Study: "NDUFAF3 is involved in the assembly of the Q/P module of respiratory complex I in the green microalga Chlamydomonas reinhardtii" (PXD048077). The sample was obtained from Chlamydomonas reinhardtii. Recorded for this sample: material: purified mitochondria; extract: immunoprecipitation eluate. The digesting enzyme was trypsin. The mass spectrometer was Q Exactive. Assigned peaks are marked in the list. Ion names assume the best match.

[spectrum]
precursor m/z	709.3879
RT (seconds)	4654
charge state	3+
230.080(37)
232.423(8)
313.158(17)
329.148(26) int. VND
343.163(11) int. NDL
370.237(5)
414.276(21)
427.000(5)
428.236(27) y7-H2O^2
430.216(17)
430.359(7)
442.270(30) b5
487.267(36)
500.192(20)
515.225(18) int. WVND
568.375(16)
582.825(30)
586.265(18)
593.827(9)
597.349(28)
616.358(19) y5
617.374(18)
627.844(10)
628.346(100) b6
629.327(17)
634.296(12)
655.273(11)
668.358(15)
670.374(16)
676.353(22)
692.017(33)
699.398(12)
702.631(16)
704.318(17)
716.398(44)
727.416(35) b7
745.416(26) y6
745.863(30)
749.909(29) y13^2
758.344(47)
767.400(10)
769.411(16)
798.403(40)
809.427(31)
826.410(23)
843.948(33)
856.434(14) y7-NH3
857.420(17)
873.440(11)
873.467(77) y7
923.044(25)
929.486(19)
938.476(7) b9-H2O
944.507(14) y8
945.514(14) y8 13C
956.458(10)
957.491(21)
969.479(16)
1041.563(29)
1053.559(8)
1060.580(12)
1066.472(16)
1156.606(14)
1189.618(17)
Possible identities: {"VVTAAWVNDLLAQELDQLK": "good, 90%"}
Chemical formula: C96H156N24O30 | Mass error: -0.0 ppm | Protein: Malate synthase (MS1, Q6X898) | Location: 479-497 | Taxon: Chlamydomonas reinhardtii